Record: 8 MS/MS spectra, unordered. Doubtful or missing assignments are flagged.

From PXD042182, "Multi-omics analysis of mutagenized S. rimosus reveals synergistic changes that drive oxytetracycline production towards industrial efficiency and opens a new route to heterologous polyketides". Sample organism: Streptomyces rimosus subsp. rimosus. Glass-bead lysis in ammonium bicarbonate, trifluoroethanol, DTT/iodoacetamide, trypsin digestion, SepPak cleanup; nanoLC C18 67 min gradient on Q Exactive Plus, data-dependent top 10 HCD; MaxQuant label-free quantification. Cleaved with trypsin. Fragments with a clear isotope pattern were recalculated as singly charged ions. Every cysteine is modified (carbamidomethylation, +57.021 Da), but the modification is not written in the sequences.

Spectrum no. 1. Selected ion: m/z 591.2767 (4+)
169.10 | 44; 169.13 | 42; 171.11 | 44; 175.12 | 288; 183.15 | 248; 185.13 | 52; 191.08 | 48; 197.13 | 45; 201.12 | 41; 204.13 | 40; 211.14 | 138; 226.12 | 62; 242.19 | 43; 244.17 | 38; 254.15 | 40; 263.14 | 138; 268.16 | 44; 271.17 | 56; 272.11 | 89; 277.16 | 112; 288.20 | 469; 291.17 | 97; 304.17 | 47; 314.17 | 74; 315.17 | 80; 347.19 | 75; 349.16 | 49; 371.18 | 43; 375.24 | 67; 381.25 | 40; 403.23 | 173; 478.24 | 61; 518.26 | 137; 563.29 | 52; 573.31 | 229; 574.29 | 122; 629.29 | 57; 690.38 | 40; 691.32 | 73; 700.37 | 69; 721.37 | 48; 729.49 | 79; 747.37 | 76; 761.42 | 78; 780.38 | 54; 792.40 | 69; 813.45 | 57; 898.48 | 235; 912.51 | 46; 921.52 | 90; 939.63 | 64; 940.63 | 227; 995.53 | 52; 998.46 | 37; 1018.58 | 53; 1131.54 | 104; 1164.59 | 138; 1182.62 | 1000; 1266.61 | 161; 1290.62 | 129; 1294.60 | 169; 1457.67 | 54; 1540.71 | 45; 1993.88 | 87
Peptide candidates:
1. ASPLWDDRPHGGYYTQDDIR, probability 90%
Chemical formula: C104H148N30O34 | Share of listed intensity explained: 20% | Protein: beta-N-acetylhexosaminidase (exo I2, A0ABY3Z5X8) | Observed mass: 2361.078 Da | Order taken from the database: A1-L4, W5-Y14, T15-Q16
Fragment annotation:
* 175.12 = y1+
* 288.20 = y2+
* 403.23 = y3+
* 518.26 = y4+
* 747.37 = y6+
* 1993.88 = y16+
* 629.29 = y5-NH3+
* 780.38 = y13-H2O++

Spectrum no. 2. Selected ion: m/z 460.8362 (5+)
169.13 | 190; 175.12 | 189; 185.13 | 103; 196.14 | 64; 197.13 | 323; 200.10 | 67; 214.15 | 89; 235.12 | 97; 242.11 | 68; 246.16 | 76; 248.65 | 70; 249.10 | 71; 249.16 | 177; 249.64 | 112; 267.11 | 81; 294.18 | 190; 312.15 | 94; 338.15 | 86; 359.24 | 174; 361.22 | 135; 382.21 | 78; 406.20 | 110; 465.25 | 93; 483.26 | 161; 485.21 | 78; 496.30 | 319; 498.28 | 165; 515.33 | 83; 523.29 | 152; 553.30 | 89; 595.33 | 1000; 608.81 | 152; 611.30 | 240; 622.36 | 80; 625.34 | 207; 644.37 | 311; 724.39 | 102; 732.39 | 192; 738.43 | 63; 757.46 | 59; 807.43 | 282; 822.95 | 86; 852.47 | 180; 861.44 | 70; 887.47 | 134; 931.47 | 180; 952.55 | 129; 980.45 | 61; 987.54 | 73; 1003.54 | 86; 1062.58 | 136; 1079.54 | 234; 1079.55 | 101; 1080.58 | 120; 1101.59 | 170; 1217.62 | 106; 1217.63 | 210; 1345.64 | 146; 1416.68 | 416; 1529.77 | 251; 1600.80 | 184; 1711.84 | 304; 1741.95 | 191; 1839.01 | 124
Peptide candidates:
1. QISATAQALAEHFAEHPHVSR, probability 99%
Chemical formula: C100H154N32O31 | Share of listed intensity explained: 44% | Protein: Cystathionine gamma-synthase (metB3, A0ABY3ZDI7) | Observed mass: 2299.145 Da | Order taken from the database: Q1-Q7, F13-A14, V19-S20
Fragment annotation:
* 175.12 = y1+
* 361.22 = y3+
* 498.28 = y4+
* 249.64 = y4++
* 595.33 = y5+
* 732.39 = y6+
* 861.44 = y7+
* 1079.54 = y9+
* 608.81 = y10++
* 406.20 = y10+++
* 1345.64 = y11+
* 1416.68 = y12+
* 1529.77 = y13+
* 1600.80 = y14+
* 1711.84 = y15-NH3+
* 382.21 = b4-H2O+
* 483.26 = b5-H2O+
* 214.15 = a2+
* 185.13 = internal AL
* 200.10 = internal AQ
* 235.12 = internal HP
* 249.10 = internal EH-H2O
* 267.11 = internal EH
* 338.15 = internal AEH

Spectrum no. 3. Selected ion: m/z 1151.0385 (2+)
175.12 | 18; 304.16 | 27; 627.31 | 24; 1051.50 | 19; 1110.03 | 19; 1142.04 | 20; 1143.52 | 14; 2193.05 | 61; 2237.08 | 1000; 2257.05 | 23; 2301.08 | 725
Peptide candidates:
1. TTAAGAGM[+15.9949]GTAGAAGAPGMRPPEER, probability 55%
Observed mass: 2300.062 Da
Fragment annotation:
* 175.12 = y1+
* 304.16 = y2+
* 627.31 = y5+
* 1051.50 = y9-NH3+
* 1142.04 = precursor-H2O++
* 2301.08 = precursor+

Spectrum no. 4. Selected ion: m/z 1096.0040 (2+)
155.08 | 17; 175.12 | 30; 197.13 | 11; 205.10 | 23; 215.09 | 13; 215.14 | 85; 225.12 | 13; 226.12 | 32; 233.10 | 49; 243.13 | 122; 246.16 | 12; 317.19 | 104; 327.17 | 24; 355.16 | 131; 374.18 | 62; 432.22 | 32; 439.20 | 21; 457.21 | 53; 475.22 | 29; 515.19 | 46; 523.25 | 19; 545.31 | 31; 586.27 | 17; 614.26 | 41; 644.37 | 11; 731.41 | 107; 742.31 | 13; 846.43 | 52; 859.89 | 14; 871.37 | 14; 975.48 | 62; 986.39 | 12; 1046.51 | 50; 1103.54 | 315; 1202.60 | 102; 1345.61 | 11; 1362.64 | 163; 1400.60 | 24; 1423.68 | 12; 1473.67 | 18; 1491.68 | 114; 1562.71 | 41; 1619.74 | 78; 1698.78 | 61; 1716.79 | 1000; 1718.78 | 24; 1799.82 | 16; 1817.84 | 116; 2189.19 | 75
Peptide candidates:
1. EIMTPGAECVGAEDSVLDAAR, probability 99%
Chemical formula: C89H147N25O35S2 | Share of listed intensity explained: 93% | Protein: Hypoxic response protein 1 (hrp1, A0ABY3YTF8) | Observed mass: 2189.993 Da | Order taken from the database: E1-I2
Fragment annotation:
* 175.12 = y1+
* 246.16 = y2+
* 317.19 = y3+
* 432.22 = y4+
* 545.31 = y5+
* 644.37 = y6+
* 731.41 = y7+
* 846.43 = y8+
* 975.48 = y9+
* 1046.51 = y10+
* 1103.54 = y11+
* 1202.60 = y12+
* 1362.64 = y13+
* 1491.68 = y14+
* 1562.71 = y15+
* 1619.74 = y16+
* 1716.79 = y17+
* 1817.84 = y18+
* 243.13 = b2+
* 374.18 = b3+
* 475.22 = b4+
* 1345.61 = y13-NH3+
* 1473.67 = y14-H2O+
* 1698.78 = y17-H2O+
* 1799.82 = y18-H2O+
* 225.12 = b2-H2O+
* 457.21 = b4-H2O+
* 215.14 = a2+
* 155.08 = internal PG
* 205.10 = internal MT-CO
* 215.09 = internal MT-H2O
* 226.12 = internal PGA
* 233.10 = internal MT
* 327.17 = internal TPGA
* 355.16 = internal PGAE
* 515.19 = internal PGAEC
* 614.26 = internal PGAECV

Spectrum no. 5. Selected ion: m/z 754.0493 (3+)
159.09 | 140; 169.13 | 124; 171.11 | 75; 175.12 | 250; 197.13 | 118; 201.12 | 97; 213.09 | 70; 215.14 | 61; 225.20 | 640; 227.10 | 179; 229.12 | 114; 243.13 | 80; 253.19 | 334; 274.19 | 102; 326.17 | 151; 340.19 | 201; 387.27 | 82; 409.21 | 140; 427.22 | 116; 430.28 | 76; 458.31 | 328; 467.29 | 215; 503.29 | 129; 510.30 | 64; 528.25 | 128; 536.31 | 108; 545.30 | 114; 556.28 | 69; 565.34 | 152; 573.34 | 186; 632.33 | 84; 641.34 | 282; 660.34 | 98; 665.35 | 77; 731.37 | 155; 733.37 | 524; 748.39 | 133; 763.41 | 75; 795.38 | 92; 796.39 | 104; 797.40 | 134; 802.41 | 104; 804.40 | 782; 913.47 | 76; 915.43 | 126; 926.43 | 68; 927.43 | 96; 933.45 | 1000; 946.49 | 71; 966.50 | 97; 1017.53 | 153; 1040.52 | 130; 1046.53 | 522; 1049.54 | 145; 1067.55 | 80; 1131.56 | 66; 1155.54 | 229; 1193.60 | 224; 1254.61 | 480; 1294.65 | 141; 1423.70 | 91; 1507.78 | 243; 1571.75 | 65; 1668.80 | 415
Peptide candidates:
1. LGMPELPVETFIEACDALVR, probability 99%
Chemical formula: C100H162N24O31S2 | Share of listed intensity explained: 56% | Protein: Branched-chain-amino-acid aminotransferase (ilvE, A0ABY3YZ66) | Observed mass: 2259.126 Da | Order taken from the database: L1-G2, M3-E5, P7-V8
Fragment annotation:
* 175.12 = y1+
* 274.19 = y2+
* 387.27 = y3+
* 458.31 = y4+
* 573.34 = y5+
* 733.37 = y6+
* 804.40 = y7+
* 933.45 = y8+
* 1046.53 = y9+
* 1193.60 = y10+
* 1294.65 = y11+
* 1423.70 = y12+
* 171.11 = b2+
* 528.25 = b5+
* 641.34 = b6+
* 966.50 = b9+
* 1067.55 = b10+
* 915.43 = y8-H2O+
* 1049.54 = b10-H2O+
* 169.13 = internal PV-CO
* 197.13 = internal PV
* 201.12 = internal VE-CO
* 215.14 = internal EL-CO
* 227.10 = internal PE
* 229.12 = internal VE
* 243.13 = internal EL
* 326.17 = internal PVE
* 340.19 = internal PEL
* 427.22 = internal PVET
* 536.31 = internal PELPV
* 665.35 = internal PELPVE

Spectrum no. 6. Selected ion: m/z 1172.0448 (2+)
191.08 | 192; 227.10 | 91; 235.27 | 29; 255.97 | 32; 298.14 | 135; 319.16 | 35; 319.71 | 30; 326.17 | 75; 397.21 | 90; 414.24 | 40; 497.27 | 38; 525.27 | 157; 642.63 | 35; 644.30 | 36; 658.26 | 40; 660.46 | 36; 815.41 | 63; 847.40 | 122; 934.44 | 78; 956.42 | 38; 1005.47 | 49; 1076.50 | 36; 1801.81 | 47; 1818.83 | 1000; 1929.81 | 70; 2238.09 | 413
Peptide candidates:
1. APEVQPSTGTGGANAASGGSQQAGDK, probability 90%
Chemical formula: C93H151N31O40 | Share of listed intensity explained: 65% | Protein: Thermophilic serine proteinase (SRIMR7_10645, A0ABY3Z292) | Observed mass: 2342.075 Da | Order taken from the database: A1-E3, P6-N14, G18-A23, G24-K26
Fragment annotation:
* 319.16 = y3+
* 847.40 = y9+
* 934.44 = y10+
* 1005.47 = y11+
* 1076.50 = y12+
* 1818.83 = y21+
* 298.14 = b3+
* 397.21 = b4+
* 525.27 = b5+
* 1801.81 = y21-NH3+
* 497.27 = a5+
* 227.10 = internal PE
* 326.17 = internal PEV

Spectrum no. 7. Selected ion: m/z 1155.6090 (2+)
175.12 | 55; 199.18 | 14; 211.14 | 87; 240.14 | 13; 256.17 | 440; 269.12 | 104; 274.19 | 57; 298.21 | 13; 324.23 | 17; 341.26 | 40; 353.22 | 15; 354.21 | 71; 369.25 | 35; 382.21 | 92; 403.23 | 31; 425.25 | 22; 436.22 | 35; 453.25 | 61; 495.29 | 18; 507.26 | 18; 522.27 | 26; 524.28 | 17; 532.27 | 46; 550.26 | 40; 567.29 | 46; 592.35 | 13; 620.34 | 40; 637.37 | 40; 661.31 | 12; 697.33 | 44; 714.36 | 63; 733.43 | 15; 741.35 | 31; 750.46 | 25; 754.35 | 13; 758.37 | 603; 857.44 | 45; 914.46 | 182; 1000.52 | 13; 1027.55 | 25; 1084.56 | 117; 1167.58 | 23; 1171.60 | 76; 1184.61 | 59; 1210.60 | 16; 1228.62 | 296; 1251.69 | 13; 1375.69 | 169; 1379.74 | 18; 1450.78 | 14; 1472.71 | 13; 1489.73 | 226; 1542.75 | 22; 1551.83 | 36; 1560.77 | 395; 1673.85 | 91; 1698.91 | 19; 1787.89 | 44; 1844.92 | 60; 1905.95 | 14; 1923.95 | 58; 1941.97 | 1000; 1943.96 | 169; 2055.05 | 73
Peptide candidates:
1. AALLPGNIANFGSGLGVPEEEVR, probability 99%
Chemical formula: C102H164N28O33 | Share of listed intensity explained: 86% | Protein: Hydrolase (SRIMR7_13515, A0ABY3YZ94) | Observed mass: 2309.203 Da | Order taken from the database: A1-L3
Fragment annotation:
* 175.12 = y1+
* 274.19 = y2+
* 403.23 = y3+
* 532.27 = y4+
* 661.31 = y5+
* 758.37 = y6+
* 857.44 = y7+
* 914.46 = y8+
* 1027.55 = y9+
* 1084.56 = y10+
* 1171.60 = y11+
* 1228.62 = y12+
* 1375.69 = y13+
* 1489.73 = y14+
* 1560.77 = y15+
* 1673.85 = y16+
* 1787.89 = y17+
* 1844.92 = y18+
* 1941.97 = y19+
* 2055.05 = y20+
* 256.17 = b3+
* 369.25 = b4+
* 637.37 = b7+
* 750.46 = b8+
* 741.35 = y6-NH3+
* 1210.60 = y12-H2O+
* 1472.71 = y14-NH3+
* 1542.75 = y15-H2O+
* 1923.95 = y19-H2O+
* 620.34 = b7-NH3+
* 1379.74 = b15-NH3+
* 341.26 = a4+
* 211.14 = internal LP
* 269.12 = internal PGN
* 298.21 = internal ALL
* 324.23 = internal LLP
* 382.21 = internal LPGN
* 453.25 = internal PGNIA
* 567.29 = internal PGNIAN

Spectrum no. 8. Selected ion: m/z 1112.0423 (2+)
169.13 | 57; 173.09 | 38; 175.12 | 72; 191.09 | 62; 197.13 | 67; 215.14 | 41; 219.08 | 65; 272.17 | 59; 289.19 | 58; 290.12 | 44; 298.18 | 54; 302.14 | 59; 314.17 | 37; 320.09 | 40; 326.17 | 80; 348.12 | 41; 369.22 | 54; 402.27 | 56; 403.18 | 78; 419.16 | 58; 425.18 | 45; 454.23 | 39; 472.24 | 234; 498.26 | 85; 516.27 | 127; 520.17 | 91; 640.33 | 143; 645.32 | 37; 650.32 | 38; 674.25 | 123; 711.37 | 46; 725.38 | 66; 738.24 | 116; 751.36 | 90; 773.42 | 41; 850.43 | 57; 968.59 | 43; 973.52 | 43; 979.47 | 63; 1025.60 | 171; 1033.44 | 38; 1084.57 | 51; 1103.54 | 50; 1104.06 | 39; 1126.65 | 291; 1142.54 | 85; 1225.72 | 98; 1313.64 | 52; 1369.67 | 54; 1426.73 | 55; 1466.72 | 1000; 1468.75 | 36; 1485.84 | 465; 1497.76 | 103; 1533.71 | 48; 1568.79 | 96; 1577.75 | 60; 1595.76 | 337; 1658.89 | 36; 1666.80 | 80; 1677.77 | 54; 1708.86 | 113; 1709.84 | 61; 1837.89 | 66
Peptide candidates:
1. AM[+15.9949]AEM[+15.9949]GDPYVTGPVAEAVIAAK, probability 90%
Chemical formula: C96H155N23O33S2 | Share of listed intensity explained: 29% | Protein: EF hand (SRIMR7_05225, A0ABY3YUA1) | Observed mass: 2222.070 Da | Order taken from the database: A1-M2, M5-D7, P8-Y9, P13-V18, A20-K22
Fragment annotation:
* 289.19 = y3+
* 402.27 = y4+
* 968.59 = y10+
* 1025.60 = y11+
* 1126.65 = y12+
* 1225.72 = y13+
* 1485.84 = y15+
* 219.08 = b2+
* 290.12 = b3+
* 419.16 = b4+
* 738.24 = b7+
* 674.25 = b7-CH4SO+
* 1033.44 = b10-CH4SO+
* 191.09 = a2+
* 320.09 = internal M[+15.9949]GD
* 348.12 = internal M[+15.9949]AE